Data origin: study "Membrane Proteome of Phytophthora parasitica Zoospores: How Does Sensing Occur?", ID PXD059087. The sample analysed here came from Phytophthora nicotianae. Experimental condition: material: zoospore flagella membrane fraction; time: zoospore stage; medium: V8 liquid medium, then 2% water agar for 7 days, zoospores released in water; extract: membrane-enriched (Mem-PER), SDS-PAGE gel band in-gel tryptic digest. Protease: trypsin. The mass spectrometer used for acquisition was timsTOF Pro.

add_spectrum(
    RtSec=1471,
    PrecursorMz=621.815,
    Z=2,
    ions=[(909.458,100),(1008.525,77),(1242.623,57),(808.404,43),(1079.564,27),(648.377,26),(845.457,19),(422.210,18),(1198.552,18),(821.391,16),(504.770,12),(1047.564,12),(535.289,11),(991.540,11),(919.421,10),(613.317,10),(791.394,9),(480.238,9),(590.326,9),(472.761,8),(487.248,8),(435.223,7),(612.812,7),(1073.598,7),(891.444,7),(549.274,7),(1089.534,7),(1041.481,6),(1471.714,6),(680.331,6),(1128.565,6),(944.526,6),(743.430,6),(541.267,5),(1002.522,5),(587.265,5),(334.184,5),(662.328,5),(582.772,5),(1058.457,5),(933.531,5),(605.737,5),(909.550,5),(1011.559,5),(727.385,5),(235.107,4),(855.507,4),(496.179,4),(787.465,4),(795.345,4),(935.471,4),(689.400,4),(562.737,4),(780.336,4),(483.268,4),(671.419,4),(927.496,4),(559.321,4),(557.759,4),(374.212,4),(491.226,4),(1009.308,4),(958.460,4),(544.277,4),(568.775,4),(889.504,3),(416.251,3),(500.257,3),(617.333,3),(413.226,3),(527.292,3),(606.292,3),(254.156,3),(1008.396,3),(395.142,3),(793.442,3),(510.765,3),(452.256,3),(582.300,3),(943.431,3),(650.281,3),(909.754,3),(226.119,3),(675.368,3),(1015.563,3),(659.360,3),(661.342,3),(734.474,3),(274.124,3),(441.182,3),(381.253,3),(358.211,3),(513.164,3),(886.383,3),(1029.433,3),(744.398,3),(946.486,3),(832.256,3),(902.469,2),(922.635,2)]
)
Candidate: YAVTC(cam)LIM(ox)QK [very strong]
Intensity explained: 55%; Backbone bonds with an ion: 7 of 9; Measured neutral mass: 1241.615 Da
Peak assignments: 235.107 is b2, 274.124 is C(cam)L internal, 358.211 is y3-CH4SO, 374.212 is LIM(ox) internal, 422.210 is y3, 435.223 is b4, 504.770 is y8 2+, 535.289 is y4, 612.812 is precursor-H2O 2+, 613.317 is precursor-H2O 2+ 13C, 648.377 is y5, 791.394 is y6-NH3, 808.404 is y6, 845.457 is y7-CH4SO, 891.444 is y7-H2O, 909.458 is y7, 944.526 is y8-CH4SO, 1008.525 is y8, 1015.563 is y9-CH4SO, 1079.564 is y9, 1242.623 is precursor